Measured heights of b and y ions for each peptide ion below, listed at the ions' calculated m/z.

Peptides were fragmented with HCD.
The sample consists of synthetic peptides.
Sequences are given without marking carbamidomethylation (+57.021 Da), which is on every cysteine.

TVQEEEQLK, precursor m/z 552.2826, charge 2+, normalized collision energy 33
147.113 24 y_1
201.123 78 b_2
260.197 19 y_2
329.182 11 b_3
517.298 41 y_4
646.341 56 y_5
775.383 84 y_6
903.442 100 y_7

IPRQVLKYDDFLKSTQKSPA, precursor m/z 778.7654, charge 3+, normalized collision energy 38
187.108 100 y_2
211.144 1 b_2
274.140 14 y_3
367.245 5 b_3
402.235 2 y_4
495.304 6 b_4
499.811 5 b_8²⁺
557.324 9 b_9²⁺
594.372 17 b_5
614.838 7 b_10²⁺
688.372 6 b_11²⁺
707.456 24 b_6
718.373 2 y_7
744.914 5 b_12²⁺
808.962 3 b_13²⁺
835.551 15 b_7
852.478 3 b_14²⁺
967.031 2 b_16²⁺
998.615 2 b_8
1031.078 2 b_17²⁺
1113.641 8 b_9
1228.668 10 b_10
1375.737 4 b_11
1488.821 3 b_12

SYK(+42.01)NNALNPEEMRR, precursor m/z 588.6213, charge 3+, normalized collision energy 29
175.119 4 y_1
251.103 5 b_2
268.129 3 b_4²⁺
409.203 5 y_6²⁺
421.208 9 b_3
462.261 1 y_3
466.224 5 y_7²⁺
522.766 9 y_8²⁺
558.285 15 y_9²⁺
615.306 25 y_10²⁺
672.328 95 y_11²⁺
757.381 100 y_12²⁺
817.398 3 y_6

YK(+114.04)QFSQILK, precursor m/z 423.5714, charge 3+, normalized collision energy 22
136.074 60 immonium Y
147.113 67 y_1
187.144 10 y_3²⁺
203.608 6 b_2²⁺
251.173 4 y_4²⁺
260.197 52 y_2
267.637 12 b_3²⁺
294.689 13 y_5²⁺
341.171 6 b_4²⁺
368.224 11 y_6²⁺
373.281 78 y_3
384.687 19 b_5²⁺
406.208 40 b_2
432.253 8 y_7²⁺
501.340 74 y_4
505.259 7 b_7²⁺
534.267 52 b_3
553.322 16 y_8²⁺
588.372 100 y_5
681.336 24 b_4
735.440 37 y_6
768.367 5 b_5
863.499 19 y_7
896.426 19 b_6
1009.510 5 b_7

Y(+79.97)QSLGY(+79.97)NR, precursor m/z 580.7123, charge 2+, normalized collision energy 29
175.119 8 y_1
289.162 5 y_2
372.096 37 b_2
459.128 9 b_3
532.192 6 y_3
589.213 62 y_4
702.297 26 y_5
789.329 100 y_6

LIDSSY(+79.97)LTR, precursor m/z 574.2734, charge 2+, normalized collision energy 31
175.119 4 y_1
227.175 14 b_2
276.167 3 y_2
342.202 5 b_3
389.251 2 y_3
403.676 1 y_6²⁺
517.731 1 y_8²⁺
632.280 5 y_4
719.312 10 y_5
806.344 30 y_6
921.371 100 y_7
1034.455 8 y_8

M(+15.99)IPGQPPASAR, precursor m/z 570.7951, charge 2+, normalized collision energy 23
261.127 33 b_2
440.735 100 y_9²⁺
501.278 2 y_5
543.260 9 b_5
598.331 31 y_6
726.389 1 y_7
783.411 3 y_8
880.464 96 y_9

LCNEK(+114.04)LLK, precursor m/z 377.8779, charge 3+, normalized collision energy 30
147.113 100 y_1
260.197 59 y_2
274.122 34 b_2
372.734 2 y_5²⁺
373.281 43 y_3
388.165 9 b_3
429.756 1 y_6²⁺
517.208 15 b_4
615.419 12 y_4
744.461 24 y_5
759.345 8 b_5
858.504 5 y_6
872.429 3 b_6

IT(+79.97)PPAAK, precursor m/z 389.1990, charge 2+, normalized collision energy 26
147.113 7 y_1
218.150 4 y_2
242.150 8 y_5²⁺
289.187 2 y_3
295.105 17 b_2
386.240 28 y_4
483.293 100 y_5
664.307 6 y_6

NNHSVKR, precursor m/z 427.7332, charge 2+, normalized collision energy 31
175.119 62 y_1
229.093 11 b_2
303.214 11 y_2
313.690 70 y_5²⁺
366.152 11 b_3
370.712 29 y_6²⁺
402.282 18 y_3
453.184 5 b_4
489.314 100 y_4
552.253 2 b_5
626.373 60 y_5
740.416 6 y_6

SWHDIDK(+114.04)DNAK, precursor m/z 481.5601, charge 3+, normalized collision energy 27
147.113 20 y_1
218.150 14 y_2
263.606 5 b_4²⁺
274.119 32 b_2
320.148 3 b_5²⁺
332.193 23 y_3
345.182 14 y_5²⁺
377.661 5 b_6²⁺
402.696 12 y_6²⁺
411.178 15 b_3
447.220 59 y_4
459.238 8 y_7²⁺
498.730 6 b_7²⁺
516.751 4 y_8²⁺
526.204 47 b_4
556.244 4 b_8²⁺
585.281 100 y_9²⁺
639.289 17 b_5
678.321 11 y_10²⁺
689.358 17 y_5
754.315 25 b_6
804.385 19 y_6
917.469 7 y_7
1032.496 9 y_8

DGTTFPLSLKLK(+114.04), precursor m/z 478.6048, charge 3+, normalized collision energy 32
173.056 16 b_2
261.156 18 y_1
274.103 11 b_3
351.729 2 y_5²⁺
374.240 31 y_2
375.151 5 b_4
456.797 44 y_7²⁺
502.335 36 y_3
522.219 29 b_5
530.332 12 y_8²⁺
615.419 22 y_4
619.272 13 b_6
631.379 2 y_10²⁺
702.451 100 y_5
815.535 29 y_6
912.588 29 y_7

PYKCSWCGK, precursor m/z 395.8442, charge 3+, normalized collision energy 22
147.113 5 y_1
204.134 6 y_2
261.123 8 b_2
275.128 6 b_4²⁺
275.626 3 y_4²⁺
318.644 4 b_5²⁺
319.142 2 y_5²⁺
364.165 22 y_3
389.218 2 b_3
399.157 4 y_6²⁺
411.684 6 b_6²⁺
463.205 29 y_7²⁺
491.699 3 b_7²⁺
520.210 3 b_8²⁺
544.736 100 y_8²⁺
549.249 1 b_4
550.244 13 y_4
637.276 10 y_5
797.307 17 y_6